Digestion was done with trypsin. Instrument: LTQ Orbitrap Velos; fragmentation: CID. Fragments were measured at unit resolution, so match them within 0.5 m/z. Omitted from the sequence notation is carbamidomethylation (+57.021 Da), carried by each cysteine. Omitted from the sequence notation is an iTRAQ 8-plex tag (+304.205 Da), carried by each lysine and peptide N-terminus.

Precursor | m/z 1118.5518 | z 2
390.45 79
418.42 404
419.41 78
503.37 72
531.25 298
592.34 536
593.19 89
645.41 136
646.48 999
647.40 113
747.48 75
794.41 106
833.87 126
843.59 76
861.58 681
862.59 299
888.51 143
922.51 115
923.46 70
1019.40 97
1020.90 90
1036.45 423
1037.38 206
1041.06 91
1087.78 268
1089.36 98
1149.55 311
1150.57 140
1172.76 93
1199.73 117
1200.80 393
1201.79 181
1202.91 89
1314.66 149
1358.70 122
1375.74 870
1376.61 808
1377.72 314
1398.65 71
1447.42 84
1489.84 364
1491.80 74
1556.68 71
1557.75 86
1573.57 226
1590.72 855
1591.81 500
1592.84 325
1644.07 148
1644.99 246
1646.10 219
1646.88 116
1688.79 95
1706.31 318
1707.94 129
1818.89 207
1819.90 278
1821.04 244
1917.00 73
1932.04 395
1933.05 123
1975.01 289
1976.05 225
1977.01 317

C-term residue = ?
R, that is, arginine.

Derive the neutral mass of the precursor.
Using (m/z − 1.00728) × 2, the mass is 2235.089 Da.

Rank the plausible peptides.
#1 LLDTNPEINQSDSQDSR (high)

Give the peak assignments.
  592.34 y5
  794.41 y7
  922.51 y8
  1036.45 y9
  1149.55 y10
  1375.74 y12
  1489.84 y13
  1590.72 y14
  1818.89 y16
  418.42 b1
  531.25 b2
  646.48 b3
  747.48 b4
  861.58 b5
  1087.78 b7
  1200.80 b8
  1314.66 b9
  1644.99 b12
  1975.01 b15
  1019.40 y9-NH3
  1358.70 y12-NH3
  1688.79 y15-NH3
  843.59 b5-H2O
  390.45 a1
  503.37 a2
  1172.76 a8
  419.41 b1 13C
  593.19 y5 13C
  647.40 b3 13C
  862.59 b5 13C
  923.46 y8 13C
  1037.38 y9 13C
  1150.57 y10 13C
  1201.79 b8 13C
  1376.61 y12 13C
  1591.81 y14 13C
  1646.10 b12 13C
  1819.90 y16 13C
  1976.05 b15 13C

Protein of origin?
E3 ubiquitin-protein ligase TRIP12 (Trip12, F1LP64, Rattus norvegicus), residues 1598 to 1614.

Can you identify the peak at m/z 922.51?
m/z 922.51 = y8; the last 8 residues (QSDSQDSR), charge 1+.